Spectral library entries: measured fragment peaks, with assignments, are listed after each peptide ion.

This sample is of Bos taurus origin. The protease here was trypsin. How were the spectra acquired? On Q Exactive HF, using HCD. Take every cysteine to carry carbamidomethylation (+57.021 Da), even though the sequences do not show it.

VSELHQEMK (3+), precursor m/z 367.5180
143.117 234
147.113 681 y1
159.114 242 a2
171.076 154
187.144 129
189.087 460 int. SE-CO
216.575 467
216.601 999
217.082 702 int. SE
223.109 196
247.552 134
251.152 127 int. LH
272.172 260
278.153 390 y2
303.975 303
336.660 236 y5²⁺
393.200 612 y6²⁺
411.717 137
439.231 147
448.717 303 y7-H2O²⁺
501.238 964 y8²⁺
508.250 155 int. ELHQ
517.232 173
518.230 219 y4-NH3
535.252 378 y4
672.315 603 y5
702.318 140
724.321 427
725.335 198
785.391 424 y6
Confidence: secure